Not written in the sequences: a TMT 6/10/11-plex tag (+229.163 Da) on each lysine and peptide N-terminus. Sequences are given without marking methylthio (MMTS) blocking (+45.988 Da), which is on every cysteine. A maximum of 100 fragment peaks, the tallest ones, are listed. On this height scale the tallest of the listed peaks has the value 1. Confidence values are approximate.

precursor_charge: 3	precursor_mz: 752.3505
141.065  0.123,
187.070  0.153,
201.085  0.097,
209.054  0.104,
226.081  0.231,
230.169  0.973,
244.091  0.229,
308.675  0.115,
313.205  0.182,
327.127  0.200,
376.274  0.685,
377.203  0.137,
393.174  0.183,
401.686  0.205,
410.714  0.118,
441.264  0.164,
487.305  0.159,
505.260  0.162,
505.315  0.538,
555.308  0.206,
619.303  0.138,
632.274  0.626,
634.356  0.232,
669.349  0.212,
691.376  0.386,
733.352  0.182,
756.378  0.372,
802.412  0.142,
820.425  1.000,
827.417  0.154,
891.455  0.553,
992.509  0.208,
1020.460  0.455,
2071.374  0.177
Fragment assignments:
m/z 187.070: internal-EG
m/z 201.085: internal-AE
m/z 226.081: internal-EN-H2O
m/z 230.169: intact tag
m/z 244.091: internal-EN
m/z 308.675: y3-H2O^2
m/z 376.274: y1
m/z 377.203: b1
m/z 410.714: y5^2
m/z 441.264: b2-CH4SO
m/z 487.305: y2-H2O
m/z 505.260: b2
m/z 505.315: y2
m/z 555.308: b3-CH4SO
m/z 619.303: b3
m/z 634.356: y3
m/z 669.349: b4-CH4SO
m/z 691.376: y4
m/z 733.352: b4
m/z 756.378: b5-CH4SO
m/z 802.412: y5-H2O
m/z 820.425: y5
m/z 827.417: b6-CH4SO
m/z 891.455: y6
m/z 992.509: y7
m/z 1020.460: b7
Best candidate: M(+15.99)QNNSAENETAEGEEK
P(correct): 99%
Alternatives: none
Modifications: oxidation on M1
Elemental formula: C84[13C]8H149N23[15N]2O38S
Matched intensity: 82%
Cleavages seen: 12 of 15
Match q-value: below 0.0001
Protein: Non-muscle caldesmon (Cald1, Q62736)
Location: 131-146
Protein's organism: Rattus norvegicus
Measured neutral mass: 2254.030 Da

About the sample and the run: Organisms in this study: Mus musculus and Rattus norvegicus. The protease here was trypsin. Mass spectrometer used: Q Exactive HF.